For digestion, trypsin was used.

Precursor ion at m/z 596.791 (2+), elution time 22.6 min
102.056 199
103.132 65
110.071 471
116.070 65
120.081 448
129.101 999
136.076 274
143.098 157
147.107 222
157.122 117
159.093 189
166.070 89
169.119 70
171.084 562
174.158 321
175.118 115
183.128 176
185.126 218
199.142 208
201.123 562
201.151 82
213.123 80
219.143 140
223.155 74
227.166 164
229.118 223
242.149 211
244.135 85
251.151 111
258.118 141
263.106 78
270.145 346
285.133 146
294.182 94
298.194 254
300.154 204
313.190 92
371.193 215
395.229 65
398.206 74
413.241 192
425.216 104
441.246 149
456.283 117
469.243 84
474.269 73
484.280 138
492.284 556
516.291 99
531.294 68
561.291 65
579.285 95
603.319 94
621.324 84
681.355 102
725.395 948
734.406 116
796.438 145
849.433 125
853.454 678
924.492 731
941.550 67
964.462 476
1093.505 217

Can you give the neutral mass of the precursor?
A neutral mass of 1191.567 Da follows from (m/z − 1.00728) × 2.

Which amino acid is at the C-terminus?
K, that is, lysine.

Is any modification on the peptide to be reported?
No reportable modification.

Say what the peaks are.
imm. E (102.056), imm. F (120.081), y1-H2O (129.101), a2 (201.123), b2 (229.118), y2 (294.182), y3 (395.229), y7++ (425.216), y4-H2O (474.269), y4 (492.284), y5-H2O (603.319), y5 (621.324), y6 (734.406), y7 (849.433), y8 (964.462), y9 (1093.505)

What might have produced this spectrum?
VEDDLEPTFK, 0.99